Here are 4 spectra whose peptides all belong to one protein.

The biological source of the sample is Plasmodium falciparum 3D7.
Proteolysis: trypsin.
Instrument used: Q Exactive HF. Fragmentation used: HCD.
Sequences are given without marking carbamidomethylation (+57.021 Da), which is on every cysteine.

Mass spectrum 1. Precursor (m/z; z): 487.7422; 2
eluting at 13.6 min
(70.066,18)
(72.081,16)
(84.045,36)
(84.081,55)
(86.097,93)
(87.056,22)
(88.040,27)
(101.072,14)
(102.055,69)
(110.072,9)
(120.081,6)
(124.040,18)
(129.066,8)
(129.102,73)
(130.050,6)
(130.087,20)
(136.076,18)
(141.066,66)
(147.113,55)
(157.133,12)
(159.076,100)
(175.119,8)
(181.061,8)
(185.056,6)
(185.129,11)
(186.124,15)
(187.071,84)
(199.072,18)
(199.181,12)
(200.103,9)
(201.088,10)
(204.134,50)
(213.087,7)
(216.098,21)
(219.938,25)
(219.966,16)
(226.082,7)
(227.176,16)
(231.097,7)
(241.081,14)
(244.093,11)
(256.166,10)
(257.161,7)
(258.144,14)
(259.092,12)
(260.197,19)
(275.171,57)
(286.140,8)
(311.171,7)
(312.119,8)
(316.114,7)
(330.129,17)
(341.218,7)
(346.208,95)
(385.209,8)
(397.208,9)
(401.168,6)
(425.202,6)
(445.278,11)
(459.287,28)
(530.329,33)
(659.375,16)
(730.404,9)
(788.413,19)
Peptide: GEEEAIAAGK, very high
Peak identities: 84.045 immonium E-H2O, 84.081 immonium K-NH3, 86.097 immonium L/I, 101.072 AG-CO internal, 102.055 immonium E, 129.066 AG internal, 129.102 y1-H2O, 130.087 y1-NH3, 147.113 y1, 157.133 AI-CO internal, 159.076 a2, 185.129 AI internal, 186.124 y2-H2O, 187.071 b2, 200.103 AAG internal, 201.088 EA internal, 204.134 y2, 231.097 EE-CO internal, 241.081 EE-H2O internal, 256.166 AIA internal, 257.161 y3-H2O, 258.144 y3-NH3, 259.092 EE internal, 275.171 y3, 312.119 EEA-H2O internal, 316.114 b3, 330.129 EEA internal, 346.208 y4, 385.209 EAIA internal, 459.287 y5, 530.329 y6, 659.375 y7, 788.413 y8

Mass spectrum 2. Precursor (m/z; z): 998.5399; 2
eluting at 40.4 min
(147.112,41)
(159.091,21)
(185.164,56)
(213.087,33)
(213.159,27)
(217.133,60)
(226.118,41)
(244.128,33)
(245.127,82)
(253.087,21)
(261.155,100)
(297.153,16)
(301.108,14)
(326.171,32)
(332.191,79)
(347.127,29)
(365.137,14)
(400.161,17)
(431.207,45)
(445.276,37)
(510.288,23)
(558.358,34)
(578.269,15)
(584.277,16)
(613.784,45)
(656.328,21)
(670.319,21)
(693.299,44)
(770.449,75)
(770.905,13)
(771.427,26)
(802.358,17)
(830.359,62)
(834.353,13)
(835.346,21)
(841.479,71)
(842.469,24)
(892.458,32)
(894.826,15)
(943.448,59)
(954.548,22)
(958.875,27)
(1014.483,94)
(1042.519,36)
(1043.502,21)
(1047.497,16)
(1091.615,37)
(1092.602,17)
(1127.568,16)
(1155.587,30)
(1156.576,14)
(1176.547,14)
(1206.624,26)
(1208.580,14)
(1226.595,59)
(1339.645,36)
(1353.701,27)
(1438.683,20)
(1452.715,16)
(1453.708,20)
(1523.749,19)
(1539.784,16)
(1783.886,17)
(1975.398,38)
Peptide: VLPFWFDHIAPDILANK, very high
Peak identities: 147.112 y1, 159.091 immonium W, 185.164 a2, 213.159 b2, 244.128 y2-NH3, 261.155 y2, 326.171 PDI internal, 332.191 y3, 400.161 FDH internal, 431.207 PFW internal, 445.276 y4, 510.288 PDILA internal, 558.358 y5, 693.299 PFWFD internal, 770.449 y7, 830.359 PFWFDH internal, 841.479 y8, 892.458 y15²⁺, 954.548 y9, 1042.519 b8, 1091.615 y10, 1155.587 b9, 1206.624 y11, 1353.701 y12, 1539.784 y13, 1783.886 y15

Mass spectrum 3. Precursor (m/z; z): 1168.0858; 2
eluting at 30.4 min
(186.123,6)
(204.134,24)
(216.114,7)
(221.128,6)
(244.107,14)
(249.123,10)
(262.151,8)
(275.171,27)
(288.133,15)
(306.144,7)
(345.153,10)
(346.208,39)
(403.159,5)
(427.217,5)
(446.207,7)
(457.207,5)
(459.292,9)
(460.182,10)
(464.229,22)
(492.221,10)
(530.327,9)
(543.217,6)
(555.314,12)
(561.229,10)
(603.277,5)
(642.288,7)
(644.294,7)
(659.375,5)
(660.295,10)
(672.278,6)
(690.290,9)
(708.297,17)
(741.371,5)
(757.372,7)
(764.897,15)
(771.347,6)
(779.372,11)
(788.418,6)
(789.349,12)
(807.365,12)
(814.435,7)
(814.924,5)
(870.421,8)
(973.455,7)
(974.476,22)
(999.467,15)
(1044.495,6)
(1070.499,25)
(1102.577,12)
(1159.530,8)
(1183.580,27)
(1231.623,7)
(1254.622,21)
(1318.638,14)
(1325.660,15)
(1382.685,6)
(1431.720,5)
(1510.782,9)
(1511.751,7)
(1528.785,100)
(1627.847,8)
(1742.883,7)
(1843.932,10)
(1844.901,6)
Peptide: FTGWTDVPLSEKGEEEAIAAGK, high
Peak identities: 186.123 y2-H2O, 204.134 y2, 216.114 GW-CO internal, 221.128 a2, 244.107 GW internal, 249.123 b2, 275.171 y3, 288.133 b3-H2O, 306.144 b3, 345.153 TGW internal, 346.208 y4, 403.159 WTD internal, 427.217 PLSE internal, 459.292 y5, 460.182 GWTD internal, 464.229 a4, 492.221 b4, 530.327 y6, 555.314 PLSEK internal, 659.375 y7, 690.290 b6-H2O, 708.297 b6, 764.897 y15²⁺, 779.372 a7, 788.418 y8, 789.349 b7-H2O, 807.365 b7, 814.435 y16²⁺, 974.476 y10, 1102.577 y11, 1231.623 y12, 1318.638 y13, 1431.720 y14, 1510.782 y15-H2O, 1511.751 y15-NH3, 1528.785 y15, 1627.847 y16, 1742.883 y17, 1843.932 y18

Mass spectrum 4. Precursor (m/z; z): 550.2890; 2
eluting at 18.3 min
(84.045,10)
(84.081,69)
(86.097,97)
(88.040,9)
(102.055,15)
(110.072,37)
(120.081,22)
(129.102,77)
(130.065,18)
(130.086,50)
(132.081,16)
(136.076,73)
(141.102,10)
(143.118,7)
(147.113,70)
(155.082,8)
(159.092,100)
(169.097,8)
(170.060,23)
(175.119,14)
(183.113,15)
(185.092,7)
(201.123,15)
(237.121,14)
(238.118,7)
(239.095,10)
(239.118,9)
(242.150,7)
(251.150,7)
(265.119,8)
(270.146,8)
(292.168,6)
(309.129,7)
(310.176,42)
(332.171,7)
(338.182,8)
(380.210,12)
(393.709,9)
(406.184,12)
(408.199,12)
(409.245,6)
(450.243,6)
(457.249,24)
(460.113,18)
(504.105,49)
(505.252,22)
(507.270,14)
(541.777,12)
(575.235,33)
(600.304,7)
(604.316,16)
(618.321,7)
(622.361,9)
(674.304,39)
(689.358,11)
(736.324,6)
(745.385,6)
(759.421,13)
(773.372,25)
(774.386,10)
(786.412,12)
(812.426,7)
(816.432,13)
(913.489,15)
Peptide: WPGHNVVYK, very high
Peak identities: 84.081 immonium K-NH3, 110.072 immonium H, 129.102 y1-H2O, 130.086 y1-NH3, 136.076 immonium Y, 147.113 y1, 155.082 PG internal, 159.092 immonium W, 309.129 GHN internal, 310.176 y2, 380.210 y6²⁺, 406.184 PGHN internal, 408.199 GHNV internal, 409.245 y3, 450.243 HNVV internal, 457.249 y8²⁺, 505.252 PGHNV internal, 541.777 p-NH3²⁺, 575.235 b5-NH3, 604.316 PGHNVV internal, 622.361 y5, 674.304 b6-NH3, 759.421 y6, 773.372 b7-NH3, 816.432 y7, 913.489 y8

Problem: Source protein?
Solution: Phosphoglycerate mutase (PF3D7_1120100, Q8IIG6).

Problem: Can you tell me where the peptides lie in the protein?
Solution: FTGWTDVPLSEKGEEEAIAAGK (22-43), GEEEAIAAGK (34-43), WPGHNVVYK (133-141), VLPFWFDHIAPDILANK (161-177).

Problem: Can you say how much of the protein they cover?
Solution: 48 of 250 residues, which is 19%.